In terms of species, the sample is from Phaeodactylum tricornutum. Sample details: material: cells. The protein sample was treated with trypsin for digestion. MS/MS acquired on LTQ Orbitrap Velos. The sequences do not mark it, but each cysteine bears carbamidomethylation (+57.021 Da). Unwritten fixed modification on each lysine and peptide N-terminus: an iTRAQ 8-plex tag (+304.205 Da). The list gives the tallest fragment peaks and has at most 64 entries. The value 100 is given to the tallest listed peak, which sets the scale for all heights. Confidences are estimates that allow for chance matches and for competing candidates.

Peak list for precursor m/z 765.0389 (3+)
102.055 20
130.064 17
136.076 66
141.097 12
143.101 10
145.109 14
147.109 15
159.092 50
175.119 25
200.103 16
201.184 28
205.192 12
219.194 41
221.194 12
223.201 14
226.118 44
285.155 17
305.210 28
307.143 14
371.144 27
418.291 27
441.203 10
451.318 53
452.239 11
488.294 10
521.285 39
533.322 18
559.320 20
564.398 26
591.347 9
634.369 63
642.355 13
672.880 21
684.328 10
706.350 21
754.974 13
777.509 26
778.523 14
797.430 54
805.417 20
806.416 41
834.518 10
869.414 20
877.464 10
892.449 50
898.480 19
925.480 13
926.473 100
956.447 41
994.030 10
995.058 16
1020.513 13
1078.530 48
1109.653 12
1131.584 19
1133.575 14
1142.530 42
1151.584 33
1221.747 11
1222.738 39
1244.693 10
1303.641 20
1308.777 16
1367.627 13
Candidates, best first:
#1 TDLYEPQWSYM(ox)AALER (prob. 99%)
Formula: C96[13C]7H153N24[15N]O32S; Calculated mass: 2292.1039 Da; Matched intensity: 52%; Cleavages seen: 10 of 15; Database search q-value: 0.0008; Species: Phaeodactylum tricornutum; Neutral mass: 2292.095 Da; Stretches of unproven order: T1-D2, P6-Q7, A12-E15
Assignments:
b5 926.473
immonium Y 136.076
b3 634.369
b4 797.430
immonium W 159.092
y8-CH4SO 892.449
y9-CH4SO 1078.530
y9 1142.530
y8 956.447
b2 521.285
b7 1151.584
cleaved tag 305.210
y1 175.119
y6 706.350
immonium E 102.055
y7-CH4SO 805.417
y7 869.414
y11-CH4SO 1303.641
y5 559.320
a5 898.480
b7-H2O 1133.575
y6-CH4SO 642.355
y11 1367.627
y11 2+ 684.328